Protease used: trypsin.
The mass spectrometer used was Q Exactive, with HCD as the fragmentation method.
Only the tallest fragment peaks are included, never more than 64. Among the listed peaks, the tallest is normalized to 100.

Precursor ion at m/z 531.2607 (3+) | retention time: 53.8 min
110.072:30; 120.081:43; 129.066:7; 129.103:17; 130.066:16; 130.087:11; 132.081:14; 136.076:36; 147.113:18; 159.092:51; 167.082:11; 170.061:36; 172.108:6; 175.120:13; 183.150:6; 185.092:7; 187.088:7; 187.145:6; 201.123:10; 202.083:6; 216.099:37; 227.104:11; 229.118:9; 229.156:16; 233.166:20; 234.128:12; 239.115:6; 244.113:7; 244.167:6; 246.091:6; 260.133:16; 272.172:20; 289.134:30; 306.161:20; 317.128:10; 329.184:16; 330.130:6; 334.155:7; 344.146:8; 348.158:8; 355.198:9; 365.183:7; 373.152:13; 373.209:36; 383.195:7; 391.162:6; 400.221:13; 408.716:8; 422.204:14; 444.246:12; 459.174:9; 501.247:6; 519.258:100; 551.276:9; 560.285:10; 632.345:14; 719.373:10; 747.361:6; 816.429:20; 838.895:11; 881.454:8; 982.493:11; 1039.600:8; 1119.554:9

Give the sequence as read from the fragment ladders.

The 3+ precursor ion, m/z 531.2607, has neutral mass 1590.760 Da.

y series from the C-terminal end, starting value H2O + H+ (19.018):
y1 147.113: +128.095 = K
y(n) 365.183: +218.070 = a gap consistent with A + M(+15.99), or M + S
y(n) 422.204: +57.021 = G
y(n) 519.258: +97.054 = P
y(n) 632.345: +113.087 = L/I
y(n) 719.373: +87.028 = S
y(n) 816.429: +97.056 = P
Subtracting the last y ion from MH+: 775.34 = an unresolved gap

b ladder (N-terminus first), start = proton (1.007):
b2 216.099: +215.092 = a gap consistent with N + T, or Q + S
b3 329.184: +113.085 = L/I
b4 400.221: +71.037 = A

The complement of y 816.429 lies 376.12 from b 400.221: an unresolved gap

Combined: <gap 215.092>LA<gap 376.12>PSLPG<gap 218.070>K. These steps give only the mass of each gap. Leu and Ile weigh the same, so both are written L.

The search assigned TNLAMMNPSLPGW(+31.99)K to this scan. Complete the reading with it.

TN weighs 215.091, for the gap of 215.092.
MMN weighs 376.124, for the gap of 376.12.
W(+31.99) weighs 218.069, for the gap of 218.070.
Whole peptide: calculated 1590.753 Da, measured 1590.760.

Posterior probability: 90%
Peak labels: 129.103: y1-H2O | 130.087: y1-NH3 | 147.113: y1 | 159.092: imm W | 216.099: b2 | 260.133: y4^2 | 329.184: b3 | 348.158: y2-NH3 | 355.198: int. SLPG | 365.183: y2 | 373.152: int. PGW(+31.99) | 383.195: b4-NH3 | 400.221: b4 | 408.716: y7^2 | 422.204: y3 | 501.247: y4-H2O | 519.258: y4 | 632.345: y5 | 719.373: y6 | 816.429: y7